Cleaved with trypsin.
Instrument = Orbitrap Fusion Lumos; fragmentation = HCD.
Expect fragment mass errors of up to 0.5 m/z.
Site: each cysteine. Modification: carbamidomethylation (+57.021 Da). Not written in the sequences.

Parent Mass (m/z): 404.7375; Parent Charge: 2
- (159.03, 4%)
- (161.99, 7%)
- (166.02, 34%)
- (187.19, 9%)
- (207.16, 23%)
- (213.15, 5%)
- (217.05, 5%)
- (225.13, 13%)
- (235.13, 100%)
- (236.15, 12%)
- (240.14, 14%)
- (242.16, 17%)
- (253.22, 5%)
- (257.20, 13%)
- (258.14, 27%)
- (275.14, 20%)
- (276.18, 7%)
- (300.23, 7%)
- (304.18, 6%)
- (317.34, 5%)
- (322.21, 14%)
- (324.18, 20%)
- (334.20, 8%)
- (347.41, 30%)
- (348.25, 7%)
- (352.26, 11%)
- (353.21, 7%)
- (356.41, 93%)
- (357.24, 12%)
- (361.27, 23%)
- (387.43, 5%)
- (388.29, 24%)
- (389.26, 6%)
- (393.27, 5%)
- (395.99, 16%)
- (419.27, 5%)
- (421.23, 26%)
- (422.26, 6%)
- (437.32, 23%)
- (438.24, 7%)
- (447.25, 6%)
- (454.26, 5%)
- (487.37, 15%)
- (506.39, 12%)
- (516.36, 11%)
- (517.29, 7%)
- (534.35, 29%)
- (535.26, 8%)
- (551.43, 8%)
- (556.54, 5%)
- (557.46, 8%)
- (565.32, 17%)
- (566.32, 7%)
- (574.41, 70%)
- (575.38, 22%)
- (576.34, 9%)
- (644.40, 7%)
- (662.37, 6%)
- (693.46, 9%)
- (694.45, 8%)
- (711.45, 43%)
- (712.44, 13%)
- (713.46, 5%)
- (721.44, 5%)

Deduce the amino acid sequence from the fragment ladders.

The precursor's neutral mass is 807.460 Da, given m/z 404.7375 and charge 2+.

y series from the C-terminal end, starting value H2O + H+ (19.018):
y2 275.14: +256.12 = tentatively K/Q + K/Q
y3 388.29: +113.15 = L/I
y4 487.37: +99.08 = V
y5 574.41: +87.04 = S
y6 711.45: +137.04 = H
From the last y ion up to MH+: 97.02 = P

b ions read from the N-terminal end; the starting point is a proton (1.007):
b2 235.13: +234.12 = a gap, perhaps A + Y, or F + S, or H + P, or M(+15.99) + S
b3 322.21: +87.08 = S
b4 421.23: +99.02 = V
b5 534.35: +113.12 = L/I
b6 662.37: +128.02 = K/Q
Beyond the last b ion, up to the whole peptide (MH+, less water): 128.09 = K/Q

We match the spectrum to PHSVLQK, calculated mass 807.460 Da. Note that the steps do not separate L from I or K from Q.

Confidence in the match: confident
Fragment ions: 275.14 y2; 388.29 y3; 487.37 y4; 574.41 y5; 711.45 y6; 356.41 y6(2+); 235.13 b2; 322.21 b3; 421.23 b4; 534.35 b5; 662.37 b6; 257.20 y2-18; 258.14 y2-17; 557.46 y5-17; 693.46 y6-18; 347.41 y6-18(2+); 217.05 b2-18; 304.18 b3-18; 516.36 b5-18; 644.40 b6-18; 207.16 a2; 393.27 a4; 506.39 a5; 395.99 precursor-18(2+); 389.26 y3 isotope; 422.26 b4 isotope; 535.26 b5 isotope; 575.38 y5 isotope; 712.44 y6 isotope